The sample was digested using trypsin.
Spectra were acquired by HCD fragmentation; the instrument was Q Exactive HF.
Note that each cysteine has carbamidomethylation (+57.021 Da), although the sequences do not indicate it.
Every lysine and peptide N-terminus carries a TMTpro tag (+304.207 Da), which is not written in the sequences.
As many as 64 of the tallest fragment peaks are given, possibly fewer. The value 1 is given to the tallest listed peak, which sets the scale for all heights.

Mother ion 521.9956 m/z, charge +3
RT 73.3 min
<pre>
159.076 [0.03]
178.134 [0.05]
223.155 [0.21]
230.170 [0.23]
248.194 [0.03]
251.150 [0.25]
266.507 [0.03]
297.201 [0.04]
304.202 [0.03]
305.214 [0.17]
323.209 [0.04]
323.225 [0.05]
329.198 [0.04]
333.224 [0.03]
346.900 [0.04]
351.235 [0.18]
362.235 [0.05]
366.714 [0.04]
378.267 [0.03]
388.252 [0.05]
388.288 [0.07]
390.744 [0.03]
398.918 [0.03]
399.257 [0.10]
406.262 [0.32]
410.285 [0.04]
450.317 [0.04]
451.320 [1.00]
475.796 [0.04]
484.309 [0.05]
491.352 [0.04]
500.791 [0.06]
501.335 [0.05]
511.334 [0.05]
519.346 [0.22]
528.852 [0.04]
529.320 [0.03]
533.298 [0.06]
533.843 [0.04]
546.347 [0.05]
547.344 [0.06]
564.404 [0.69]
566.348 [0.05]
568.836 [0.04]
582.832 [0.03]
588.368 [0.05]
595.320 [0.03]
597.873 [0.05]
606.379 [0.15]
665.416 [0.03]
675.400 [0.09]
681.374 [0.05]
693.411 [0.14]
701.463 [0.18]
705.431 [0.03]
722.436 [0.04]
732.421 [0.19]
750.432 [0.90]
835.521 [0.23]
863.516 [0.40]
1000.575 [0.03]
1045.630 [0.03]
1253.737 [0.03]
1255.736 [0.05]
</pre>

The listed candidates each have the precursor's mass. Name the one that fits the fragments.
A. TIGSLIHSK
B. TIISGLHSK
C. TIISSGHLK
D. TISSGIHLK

D, which is TISSGIHLK.

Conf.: near certain
Matched peaks: {"internal IH-CO": 223.155, "internal IH": 251.150, "tag ion": 305.214, "y3++": 351.235, "a1": 378.267, "b1": 406.262, "y1": 451.320, "a2": 491.352, "b7++": 500.791, "b2-H2O": 501.335, "b2": 519.346, "y2": 564.404, "b3-H2O": 588.368, "b3": 606.379, "a4": 665.416, "b4-H2O": 675.400, "b4": 693.411, "y3": 701.463, "a5": 722.436, "b5-H2O": 732.421, "b5": 750.432, "a6": 835.521, "b6": 863.516, "b7": 1000.575, "y7": 1045.630}